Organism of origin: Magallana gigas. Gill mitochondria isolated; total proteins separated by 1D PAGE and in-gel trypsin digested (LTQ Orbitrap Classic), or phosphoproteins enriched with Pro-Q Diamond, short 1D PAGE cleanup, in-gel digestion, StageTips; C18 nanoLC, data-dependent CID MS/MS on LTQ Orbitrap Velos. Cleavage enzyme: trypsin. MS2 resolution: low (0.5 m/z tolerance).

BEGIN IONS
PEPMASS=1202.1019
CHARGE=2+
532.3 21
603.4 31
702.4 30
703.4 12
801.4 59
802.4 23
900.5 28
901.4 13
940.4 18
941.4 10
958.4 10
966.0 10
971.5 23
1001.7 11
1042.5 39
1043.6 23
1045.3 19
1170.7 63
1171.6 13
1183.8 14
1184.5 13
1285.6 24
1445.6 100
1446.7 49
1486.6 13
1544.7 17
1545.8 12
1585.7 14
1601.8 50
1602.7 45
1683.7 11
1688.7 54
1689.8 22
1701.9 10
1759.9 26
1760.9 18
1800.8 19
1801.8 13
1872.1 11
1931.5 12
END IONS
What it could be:
1. GGTVSAGNASGVC(+57.02)DGAAAVVVASGAAVK, 0.99
Molecular formula: C98H167N31O37S
Precursor mass error: +1.4 ppm
Share of listed intensity explained: 90%
Backbone bonds with an ion: 17 of 27
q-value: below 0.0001
Neutral mass: 2402.189 Da
Residues the ladder does not order: G1-V4, G7-N8, G15-A16, S23-K28
Identified fragments: y6 532.3; y7 603.4; y8 702.4; y8 isotope 703.4; y9 801.4; b10 802.4; y10 900.5; y10 isotope 901.4; b12-H2O 940.4; b12 958.4; y22^2+ 966.0; y11 971.5; y23^2+ 1001.7; y12 1042.5; y12 isotope 1043.6; y24^2+ 1045.3; y14 1170.7; y14 isotope 1171.6; y15 1285.6; y16 1445.6; y16 isotope 1446.7; b18-NH3 1486.6; y17 1544.7; y17 isotope 1545.8; b19-NH3 1585.7; y18 1601.8; b20-H2O 1683.7; y19 1688.7; y19 isotope 1689.8; b20 1701.9; y20 1759.9; y20 isotope 1760.9; b21 1800.8; b21 isotope 1801.8